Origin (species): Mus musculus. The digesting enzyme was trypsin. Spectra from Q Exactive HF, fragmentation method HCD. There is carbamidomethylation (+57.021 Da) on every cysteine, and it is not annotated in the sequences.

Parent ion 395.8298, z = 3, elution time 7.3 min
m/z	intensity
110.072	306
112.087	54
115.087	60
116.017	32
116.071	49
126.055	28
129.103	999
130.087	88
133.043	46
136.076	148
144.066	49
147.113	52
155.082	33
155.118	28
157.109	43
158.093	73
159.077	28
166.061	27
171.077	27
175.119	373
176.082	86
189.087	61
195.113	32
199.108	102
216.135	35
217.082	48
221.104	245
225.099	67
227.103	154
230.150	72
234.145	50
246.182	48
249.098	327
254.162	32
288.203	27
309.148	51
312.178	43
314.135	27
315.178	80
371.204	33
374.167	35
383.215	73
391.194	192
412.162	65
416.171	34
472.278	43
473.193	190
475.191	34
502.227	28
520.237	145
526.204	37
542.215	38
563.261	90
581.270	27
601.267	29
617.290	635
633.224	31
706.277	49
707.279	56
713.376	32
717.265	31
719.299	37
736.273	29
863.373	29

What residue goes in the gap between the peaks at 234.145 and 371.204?
The step is 137.059; histidine (H) has residue mass 137.059 and matches it.

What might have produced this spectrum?
(pyro)-QHYNCEHSK
Estimated confidence: 99%

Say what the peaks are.
110.07 = H immonium; 129.10 = y1-H2O; 130.09 = y1-NH3; 133.04 = C(cam) immonium; 136.08 = Y immonium; 147.11 = y1; 216.14 = y2-H2O; 221.10 = a2; 234.15 = y2; 249.10 = b2; 371.20 = y3; 412.16 = b3; 526.20 = b4

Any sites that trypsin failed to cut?
Count: 0.

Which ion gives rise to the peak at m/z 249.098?
The ion at m/z 249.098 is b2, corresponding to the first 2 residues (QH), charge 1+.

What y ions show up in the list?
y1, y2 and y3.